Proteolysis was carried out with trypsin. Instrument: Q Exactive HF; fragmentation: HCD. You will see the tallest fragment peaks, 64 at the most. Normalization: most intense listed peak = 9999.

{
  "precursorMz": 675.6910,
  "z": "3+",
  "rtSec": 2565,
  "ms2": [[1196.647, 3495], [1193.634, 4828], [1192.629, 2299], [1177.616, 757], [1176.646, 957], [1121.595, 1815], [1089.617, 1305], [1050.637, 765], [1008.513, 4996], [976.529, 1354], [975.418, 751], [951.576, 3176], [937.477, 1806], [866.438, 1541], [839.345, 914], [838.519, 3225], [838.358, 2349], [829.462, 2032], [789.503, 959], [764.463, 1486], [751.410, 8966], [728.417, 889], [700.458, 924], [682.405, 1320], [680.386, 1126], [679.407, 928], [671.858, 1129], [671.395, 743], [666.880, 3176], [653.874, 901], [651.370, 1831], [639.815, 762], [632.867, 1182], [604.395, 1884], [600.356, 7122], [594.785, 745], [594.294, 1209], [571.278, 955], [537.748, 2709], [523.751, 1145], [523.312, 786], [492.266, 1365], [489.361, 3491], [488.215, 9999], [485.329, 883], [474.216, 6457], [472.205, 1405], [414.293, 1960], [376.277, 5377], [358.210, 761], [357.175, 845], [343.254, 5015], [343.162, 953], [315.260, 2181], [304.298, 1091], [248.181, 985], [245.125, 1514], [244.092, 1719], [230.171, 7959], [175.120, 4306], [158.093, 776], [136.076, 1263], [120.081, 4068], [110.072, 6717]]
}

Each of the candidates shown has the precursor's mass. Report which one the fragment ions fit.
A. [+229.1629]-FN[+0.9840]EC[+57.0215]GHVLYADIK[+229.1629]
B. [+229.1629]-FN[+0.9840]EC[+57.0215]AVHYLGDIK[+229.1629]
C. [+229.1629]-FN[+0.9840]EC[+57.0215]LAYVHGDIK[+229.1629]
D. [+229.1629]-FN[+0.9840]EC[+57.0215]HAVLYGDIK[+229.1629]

A - [+229.1629]-FN[+0.9840]EC[+57.0215]GHVLYADIK[+229.1629]. The matched b and y ions number 11 for A, 4 for B, 4 for C and 4 for D.

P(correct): 98%
Labelled peaks: 376.277 is y1; 489.361 is y2; 604.395 is y3; 951.576 is y6; 1050.637 is y7; 492.266 is b2; 838.358 is b5; 975.418 is b6; 488.215 is b6++; 537.748 is b7++; 594.294 is b8++; 110.072 is imm. H; 120.081 is imm. F; 136.076 is imm. Y; 230.171 is intact tag